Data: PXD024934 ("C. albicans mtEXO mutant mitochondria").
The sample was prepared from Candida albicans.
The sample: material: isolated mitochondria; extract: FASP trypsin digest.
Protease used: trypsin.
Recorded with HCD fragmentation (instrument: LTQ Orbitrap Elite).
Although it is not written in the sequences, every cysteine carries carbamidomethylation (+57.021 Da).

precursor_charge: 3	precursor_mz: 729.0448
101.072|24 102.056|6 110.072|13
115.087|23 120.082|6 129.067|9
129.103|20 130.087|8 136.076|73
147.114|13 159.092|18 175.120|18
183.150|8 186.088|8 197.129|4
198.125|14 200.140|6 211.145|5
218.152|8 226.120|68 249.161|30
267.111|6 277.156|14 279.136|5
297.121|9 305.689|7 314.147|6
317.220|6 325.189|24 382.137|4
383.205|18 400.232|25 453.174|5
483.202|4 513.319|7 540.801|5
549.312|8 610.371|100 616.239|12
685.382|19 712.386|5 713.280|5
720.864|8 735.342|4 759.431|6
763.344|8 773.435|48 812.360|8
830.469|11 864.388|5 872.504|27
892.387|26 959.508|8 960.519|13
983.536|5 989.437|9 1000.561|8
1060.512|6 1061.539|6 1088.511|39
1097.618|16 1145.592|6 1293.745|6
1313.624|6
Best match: YLYADHEPVPQVYPLPQR, probability 0.99
Mods: none
Formula: C103H149N25O28
Mass error: +5.6 ppm
Matched intensity: 73%
Backbone bonds with an ion: 12 of 17
Protein: NADH-ubiquinone oxidoreductase 9.5 kDa subunit (CAALFM_C403400WA, A0A1D8PLS9)
Residues: 54-71
Taxon: Candida albicans
Observed mass: 2184.113 Da
Residues the ladder does not order: Y1-L2, Y3-H6, P16-Q17
Marked peaks:
101.072|24[Q immonium] 102.056|6[E immonium] 110.072|13[H immonium]
115.087|23[unknown] 120.082|6[unknown] 129.067|9[unknown]
129.103|20[unknown] 130.087|8[unknown] 136.076|73[Y immonium]
147.114|13[unknown] 159.092|18[unknown] 175.120|18[y1]
183.150|8[internal PL-CO] 186.088|8[unknown] 197.129|4[internal PV]
198.125|14[internal PQ-CO] 200.140|6[unknown] 211.145|5[internal PL]
218.152|8[unknown] 226.120|68[internal PQ] 249.161|30[a2]
267.111|6[internal HE] 277.156|14[b2] 279.136|5[unknown]
297.121|9[unknown] 305.689|7[y5++] 314.147|6[unknown]
317.220|6[unknown] 325.189|24[internal VPQ] 382.137|4[internal DHE]
383.205|18[y3-NH3] 400.232|25[y3] 453.174|5[internal ADHE]
483.202|4[unknown] 513.319|7[y4] 540.801|5[y9-NH3++]
549.312|8[y9++] 610.371|100[y5] 616.239|12[unknown]
685.382|19[unknown] 712.386|5[unknown] 713.280|5[unknown]
720.864|8[unknown] 735.342|4[unknown] 759.431|6[unknown]
763.344|8[b6] 773.435|48[y6] 812.360|8[unknown]
830.469|11[unknown] 864.388|5[a7] 872.504|27[y7]
892.387|26[b7] 959.508|8[unknown] 960.519|13[unknown]
983.536|5[y8-NH3] 989.437|9[b8] 1000.561|8[y8]
1060.512|6[a9] 1061.539|6[unknown] 1088.511|39[b9]
1097.618|16[y9] 1145.592|6[unknown] 1293.745|6[y11]
1313.624|6[b11]